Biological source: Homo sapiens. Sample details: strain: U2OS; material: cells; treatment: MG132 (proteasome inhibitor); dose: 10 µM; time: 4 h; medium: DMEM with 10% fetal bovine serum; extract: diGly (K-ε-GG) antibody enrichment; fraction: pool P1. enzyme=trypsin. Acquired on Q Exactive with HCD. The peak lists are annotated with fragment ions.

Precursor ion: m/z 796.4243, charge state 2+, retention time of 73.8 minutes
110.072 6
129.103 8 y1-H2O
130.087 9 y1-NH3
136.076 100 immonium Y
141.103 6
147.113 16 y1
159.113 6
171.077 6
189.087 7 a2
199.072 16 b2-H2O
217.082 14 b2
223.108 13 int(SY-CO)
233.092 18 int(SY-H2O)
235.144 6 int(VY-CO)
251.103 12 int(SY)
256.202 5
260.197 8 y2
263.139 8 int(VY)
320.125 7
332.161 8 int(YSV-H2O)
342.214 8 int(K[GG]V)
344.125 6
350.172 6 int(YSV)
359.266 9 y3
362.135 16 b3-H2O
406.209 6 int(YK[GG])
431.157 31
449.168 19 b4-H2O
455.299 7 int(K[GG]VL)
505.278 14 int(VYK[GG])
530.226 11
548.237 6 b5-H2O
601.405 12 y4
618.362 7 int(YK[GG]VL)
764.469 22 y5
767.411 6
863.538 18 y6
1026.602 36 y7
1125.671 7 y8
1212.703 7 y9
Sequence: ESYSVYVYK[GG]VLK
Confidence: 0.99
Modified residues: a diglycine remnant of ubiquitin on K9 | Chemical formula: C75H114N16O22 | Monoisotopic mass: 1590.8294 Da | Error: +2.9 ppm | Cleavages seen: 10 of 11 | Residues the ladder does not order: E1-S2